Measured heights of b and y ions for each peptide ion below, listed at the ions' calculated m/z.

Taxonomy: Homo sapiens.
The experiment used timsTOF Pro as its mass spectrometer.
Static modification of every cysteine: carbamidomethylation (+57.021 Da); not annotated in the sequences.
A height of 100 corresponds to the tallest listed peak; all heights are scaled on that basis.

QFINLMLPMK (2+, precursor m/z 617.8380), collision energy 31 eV
276.134	29	b2
278.153	79	y2
375.206	100	y3
389.218	28	b3
488.290	57	y4
503.261	25	b4
616.345	55	b5
619.331	67	y5
732.415	25	y6
747.386	24	b6
846.458	70	y7
959.542	25	y8
1106.610	34	y9

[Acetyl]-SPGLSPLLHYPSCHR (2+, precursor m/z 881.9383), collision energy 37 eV
472.209	83	y3
484.240	100	b5
559.241	86	y4
819.357	67	y6
1107.583	87	b10

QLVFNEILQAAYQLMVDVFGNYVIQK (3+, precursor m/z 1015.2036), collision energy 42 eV
275.171	73	y2
388.255	61	y3
487.324	43	y4
488.287	50	b4
602.330	45	b5
764.430	48	y6
821.452	34	y7
827.437	100	y14++
844.456	32	b7
957.540	57	b8
968.520	41	y8
1044.035	47	y18++
1067.588	38	y9
1085.599	23	b9
1156.636	47	b10
1182.615	16	y10
1227.673	33	b11
1281.684	35	y11
1518.795	6	b13

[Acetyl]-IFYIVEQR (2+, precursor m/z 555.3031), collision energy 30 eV
303.170	90	b2
303.178	94	y2
466.234	86	b3
531.289	89	y4
579.318	100	b4
807.429	39	b6
807.436	61	y6

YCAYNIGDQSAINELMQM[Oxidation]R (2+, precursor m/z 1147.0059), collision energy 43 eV
324.101	79	b2
395.138	61	b3
558.202	43	b4
581.253	46	y4
672.245	47	b5
694.337	99	y5
785.329	100	b6
937.423	51	y7
957.377	23	b8
1050.507	53	y8
1121.544	26	y9
1356.589	14	b12
1451.662	52	y12

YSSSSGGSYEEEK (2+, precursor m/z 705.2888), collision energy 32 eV
405.198	91	y3
425.167	68	b4
569.220	87	b6
697.304	10	y5
784.336	25	y6
841.357	100	y7
898.379	33	y8
985.411	45	y9
1005.380	56	b10
1072.443	69	y10
1159.475	37	y11
1246.507	50	y12

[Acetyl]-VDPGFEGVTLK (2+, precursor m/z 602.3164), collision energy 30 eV
260.197	100	y2
361.245	43	y3
460.313	29	y4
558.256	45	b5
744.320	24	b7
843.388	40	b8

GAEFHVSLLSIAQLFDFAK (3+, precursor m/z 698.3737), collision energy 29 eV
480.245	25	y4
521.272	100	b10++
613.332	65	b12++
627.314	58	y5
740.398	66	y6
868.456	22	y7
939.493	28	y8
1041.536	24	b10

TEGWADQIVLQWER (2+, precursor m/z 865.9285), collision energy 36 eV
304.162	16	y2
474.198	33	b4
490.241	88	y3
545.235	67	b5
618.299	28	y4
660.262	14	b6
731.383	14	y5
830.452	54	y6
901.405	22	b8
943.536	40	y7
1000.473	47	b9
1071.595	92	y8
1113.557	100	b10
1186.621	34	y9

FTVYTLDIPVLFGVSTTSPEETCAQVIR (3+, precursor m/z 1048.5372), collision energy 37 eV
586.367	21	y5
601.795	100	y10++
695.835	28	y12++
725.387	26	b6
847.445	23	y7
941.454	44	y17++
953.498	32	b8
976.488	28	y8
1149.619	28	b10
1202.583	23	y10
1390.663	19	y12

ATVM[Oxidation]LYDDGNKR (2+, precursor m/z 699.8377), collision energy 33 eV
272.160	78	b3
419.196	54	b4
474.278	49	y4
532.280	40	b5
589.305	46	y5
704.332	100	y6
810.370	71	b7
867.396	43	y7
980.480	68	y8
1127.515	49	y9
1226.583	8	y10

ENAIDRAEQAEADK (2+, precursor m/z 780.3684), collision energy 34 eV
333.177	35	y3
543.241	68	b5
661.315	41	y6
899.422	100	b8
1017.496	18	y9
1027.480	55	b9
1098.517	71	b10
1132.523	21	y10
1227.560	71	b11

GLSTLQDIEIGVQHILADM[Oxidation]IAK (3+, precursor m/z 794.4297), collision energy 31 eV
472.277	69	b5
777.417	59	y7
833.963	100	y15++
890.502	41	y8
891.477	76	y16++
955.506	92	y17++